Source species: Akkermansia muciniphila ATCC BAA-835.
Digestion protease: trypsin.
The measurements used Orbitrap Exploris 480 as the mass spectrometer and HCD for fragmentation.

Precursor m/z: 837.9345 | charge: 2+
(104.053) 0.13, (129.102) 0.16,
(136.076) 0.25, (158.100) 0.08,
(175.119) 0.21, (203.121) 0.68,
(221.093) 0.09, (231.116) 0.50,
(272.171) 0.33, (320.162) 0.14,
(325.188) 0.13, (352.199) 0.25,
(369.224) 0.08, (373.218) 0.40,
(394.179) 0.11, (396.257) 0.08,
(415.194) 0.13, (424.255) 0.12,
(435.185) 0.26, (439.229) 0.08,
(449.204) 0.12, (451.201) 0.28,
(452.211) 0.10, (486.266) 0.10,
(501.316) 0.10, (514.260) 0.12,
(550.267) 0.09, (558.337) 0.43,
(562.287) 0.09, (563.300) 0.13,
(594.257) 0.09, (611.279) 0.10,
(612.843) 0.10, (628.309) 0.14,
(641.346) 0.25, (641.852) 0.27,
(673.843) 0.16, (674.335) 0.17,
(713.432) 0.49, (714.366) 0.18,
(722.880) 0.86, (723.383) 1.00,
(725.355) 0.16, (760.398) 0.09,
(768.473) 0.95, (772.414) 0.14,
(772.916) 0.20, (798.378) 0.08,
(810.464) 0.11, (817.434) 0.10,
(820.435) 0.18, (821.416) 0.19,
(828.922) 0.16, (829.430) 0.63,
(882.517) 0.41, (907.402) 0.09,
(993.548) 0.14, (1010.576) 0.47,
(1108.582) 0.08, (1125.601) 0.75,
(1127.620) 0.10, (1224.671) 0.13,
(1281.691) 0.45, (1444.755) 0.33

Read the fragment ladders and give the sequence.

With m/z 837.9345 and charge 2+, the precursor has a neutral mass of 1673.854 Da.

y ladder as read from the C-terminus, with water plus a proton (19.018) as the base:
y1 175.119: +156.101 = R
y2 272.171: +97.052 = P
y3 373.218: +101.047 = T
y4 501.316: +128.098 = K
y5 558.337: +57.021 = G
y7 768.473: +210.136 = a gap (could be L/I + P, in either order)
y8 882.517: +114.044 = N
y9 1010.576: +128.059 = Q
y10 1125.601: +115.025 = D
y11 1224.671: +99.070 = V
y12 1281.691: +57.020 = G
y13 1444.755: +163.064 = Y
Final y -> MH+: 230.11 = a gap (could be E + T, or M + V, in either order)

Start at 1.007 (a proton) and follow the b series from the N-terminus:
b2 231.116: +230.109 = a gap (could be E + T, or M + V, in either order)
b3 394.179: +163.063 = Y
b4 451.201: +57.022 = G
b5 550.267: +99.066 = V
b? 907.402: +357.135 = a gap (residues unknown)

That gives [230.109]YGVDQN[210.136]GKTPR; these steps do not settle the rest.

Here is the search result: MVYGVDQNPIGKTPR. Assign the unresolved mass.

Gap 230.109 -> MV (230.109)
Gap 210.136 -> PI (210.137)
Calculated mass 1673.856 Da; observed 1673.854 Da.

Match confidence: very high
Matched peaks:
| m/z | ion |
|---|---|
| 104.053 | immonium M |
| 136.076 | immonium Y |
| 175.119 | y1 |
| 203.121 | a2 |
| 221.093 | int YG |
| 231.116 | b2 |
| 272.171 | y2 |
| 320.162 | int VYG |
| 325.188 | int NPI |
| 373.218 | y3 |
| 394.179 | b3 |
| 435.185 | int YGVD |
| 451.201 | b4 |
| 501.316 | y4 |
| 550.267 | b5 |
| 558.337 | y5 |
| 563.300 | y10 2+ |
| 612.843 | y11 2+ |
| 641.346 | y12 2+ |
| 641.852 | y12 2+ iso1 |
| 714.366 | y13-NH3 2+ |
| 722.880 | y13 2+ |
| 723.383 | y13 2+ iso1 |
| 768.473 | y7 |
| 772.414 | y14 2+ |
| 772.916 | y14 2+ iso1 |
| 828.922 | precursor-H2O 2+ |
| 829.430 | precursor-NH3 2+ |
| 882.517 | y8 |
| 907.402 | b8 |
| 993.548 | y9-NH3 |
| 1010.576 | y9 |
| 1108.582 | y10-NH3 |
| 1125.601 | y10 |
| 1224.671 | y11 |
| 1281.691 | y12 |
| 1444.755 | y13 |